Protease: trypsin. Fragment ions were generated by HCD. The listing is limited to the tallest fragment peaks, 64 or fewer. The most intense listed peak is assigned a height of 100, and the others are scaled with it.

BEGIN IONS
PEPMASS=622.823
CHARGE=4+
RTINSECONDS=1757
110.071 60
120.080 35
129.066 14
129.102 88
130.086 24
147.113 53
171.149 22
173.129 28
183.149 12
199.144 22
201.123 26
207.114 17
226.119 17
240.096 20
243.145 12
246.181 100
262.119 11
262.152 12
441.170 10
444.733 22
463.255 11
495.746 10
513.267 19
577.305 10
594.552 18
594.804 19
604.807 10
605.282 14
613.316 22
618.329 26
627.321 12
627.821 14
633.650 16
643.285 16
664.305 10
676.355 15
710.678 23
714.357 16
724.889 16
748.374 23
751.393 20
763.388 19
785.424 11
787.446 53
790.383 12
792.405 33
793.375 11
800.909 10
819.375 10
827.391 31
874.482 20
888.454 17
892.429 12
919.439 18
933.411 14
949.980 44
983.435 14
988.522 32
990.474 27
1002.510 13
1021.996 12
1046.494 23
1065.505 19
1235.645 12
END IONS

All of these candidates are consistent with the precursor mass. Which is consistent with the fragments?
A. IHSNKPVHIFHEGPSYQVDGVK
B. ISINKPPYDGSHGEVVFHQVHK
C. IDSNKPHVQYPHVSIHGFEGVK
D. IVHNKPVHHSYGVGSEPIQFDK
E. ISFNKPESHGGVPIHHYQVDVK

ISFNKPESHGGVPIHHYQVDVK, listed as E.

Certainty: 0.99
Fragment matches: immonium H at 110.071 | immonium F at 120.080 | y1-H2O at 129.102 | y1-NH3 at 130.086 | y1 at 147.113 | a2 at 173.129 | b2 at 201.123 | NK internal at 243.145 | y2 at 246.181 | FN internal at 262.119 | y7^2 at 444.733 | y8^2 at 513.267 | y21^4 at 594.552 | y21^4 iso1 at 594.804 | y10^2 at 618.329 | b12^2 at 627.321 | b12^2 iso1 at 627.821 | y17^3 at 633.650 | y18^3 at 676.355 | y19^3 at 714.357 | y13^2 at 724.889 | b20^3 at 748.374 | y6 at 751.393 | y20^3 at 763.388 | y21^3 at 792.405 | b15^2 at 800.909 | y7 at 888.454 | y17^2 at 949.980 | y10 at 1235.645